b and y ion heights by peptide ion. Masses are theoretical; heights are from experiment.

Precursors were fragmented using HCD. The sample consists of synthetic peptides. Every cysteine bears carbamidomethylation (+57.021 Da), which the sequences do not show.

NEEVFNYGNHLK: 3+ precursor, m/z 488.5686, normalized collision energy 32
> 147.113[200] y1
> 244.093[460] b2
> 256.153[20] y4++
> 260.197[190] y2
> 284.664[70] y5++
> 366.195[240] y6++
> 373.135[370] b3
> 397.256[200] y3
> 423.217[250] y7++
> 472.204[240] b4
> 496.751[599] y8++
> 511.299[150] y4
> 546.285[190] y9++
> 568.320[999] y5
> 610.807[40] y10++
> 619.272[30] b5
> 731.383[739] y6
> 845.426[539] y7
> 992.495[330] y8
> 1091.563[20] y9

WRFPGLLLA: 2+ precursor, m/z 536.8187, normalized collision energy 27
> 203.139[260] y2
> 316.223[20] y3
> 379.211[40] b6++
> 435.753[250] b7++
> 490.256[10] b3
> 492.295[120] b8++
> 644.330[20] b5
> 730.450[20] y7
> 757.414[290] b6
> 870.498[999] b7
> 983.583[20] b8

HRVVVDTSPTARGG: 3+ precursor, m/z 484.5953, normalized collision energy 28
> 246.656[70] b4++
> 279.653[639] y6++
> 294.167[20] b2
> 296.190[90] b5++
> 323.169[80] y7++
> 353.703[360] b6++
> 360.199[60] y4
> 404.227[280] b7++
> 447.743[220] b8++
> 461.247[170] y5
> 492.304[70] b4
> 558.299[999] y6
> 591.373[60] b5
> 645.331[150] y7
> 706.399[160] b6
> 746.379[80] y8
> 807.447[90] b7
> 861.406[50] y9
> 894.479[100] b8

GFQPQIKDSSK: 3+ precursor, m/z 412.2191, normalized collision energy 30
> 147.113[230] y1
> 205.097[285] b2
> 234.145[99] y2
> 321.177[340] y3
> 403.224[55] y7++
> 436.204[274] y4
> 451.751[999] y8++
> 564.299[395] y5
> 677.383[384] y6
> 805.441[209] y7
> 902.494[11] y8

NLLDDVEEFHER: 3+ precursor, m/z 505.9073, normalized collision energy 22
> 228.134[180] b2
> 304.162[10] y2
> 341.218[50] b3
> 423.691[20] y6++
> 441.220[10] y3
> 473.225[40] y7++
> 530.738[60] y8++
> 588.252[350] y9++
> 644.794[999] y10++
> 701.336[30] y11++
> 717.331[20] y5
> 846.374[20] y6

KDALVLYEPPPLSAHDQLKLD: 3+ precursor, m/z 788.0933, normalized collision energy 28
> 134.045[18] y1
> 244.129[54] b2
> 247.129[164] y2
> 315.166[18] b3
> 375.224[73] y3
> 428.250[91] b4
> 434.730[36] y7++
> 466.758[54] b8++
> 488.308[54] y4
> 515.284[73] b9++
> 527.319[254] b5
> 563.811[36] b10++
> 616.366[54] y5
> 618.833[73] y11++
> 640.403[236] b6
> 667.359[272] y12++
> 715.886[999] y13++
> 731.393[73] y6
> 780.407[36] y14++
> 803.466[145] b7
> 861.938[36] y15++
> 868.452[54] y7
> 873.957[54] b16++
> 918.481[109] y16++
> 932.509[454] b8
> 968.015[36] y17++
> 994.528[91] b18++
> 1026.521[73] y9
> 1029.562[54] b9
> 1236.658[91] y11
> 1333.711[73] y12
> 1430.764[36] y13

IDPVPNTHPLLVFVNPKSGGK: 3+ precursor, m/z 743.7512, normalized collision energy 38
> 147.113[140] y1
> 204.134[20] y2
> 229.118[340] b2
> 261.156[100] y3
> 287.171[30] y6++
> 326.171[170] b3
> 348.188[519] y4
> 467.261[30] y9++
> 476.283[110] y5
> 573.336[999] y6
> 678.406[40] y13++
> 687.378[370] y7
> 786.447[220] y8
> 903.007[370] y17++
> 933.515[350] y9
> 1032.584[220] y10
> 1145.668[120] y11
> 1258.752[30] y12
> 1355.805[549] y13

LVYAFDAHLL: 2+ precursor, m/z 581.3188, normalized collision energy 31
> 132.102[180] y1
> 213.160[959] b2
> 245.186[50] y2
> 358.192[20] y6++
> 376.223[190] b3
> 382.245[390] y3
> 447.260[60] b4
> 453.282[220] y4
> 475.243[70] y8++
> 524.777[20] y9++
> 568.309[170] y5
> 715.377[619] y6
> 786.414[500] y7
> 949.478[999] y8
> 1030.536[50] b9
> 1048.546[150] y9

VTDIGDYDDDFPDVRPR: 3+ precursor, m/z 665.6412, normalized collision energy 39
> 175.119[360] y1
> 201.123[759] b2
> 214.640[20] y3++
> 264.174[879] y4++
> 272.172[370] y2
> 316.150[270] b3
> 321.688[50] y5++
> 370.214[340] y6++
> 428.273[60] y3
> 443.748[999] y7++
> 501.262[200] y8++
> 527.341[729] y4
> 558.775[260] y9++
> 642.368[90] y5
> 697.820[270] y11++
> 739.421[220] y6
> 783.845[170] y13++
> 840.387[100] y14++
> 886.489[150] y7
> 897.900[30] y15++
> 1001.516[50] y8

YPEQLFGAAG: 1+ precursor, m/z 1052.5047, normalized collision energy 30
> 261.123[340] b2
> 390.166[320] b3
> 518.225[999] b4
> 631.309[719] b5
> 778.377[280] b6
> 835.398[130] b7
> 906.436[290] b8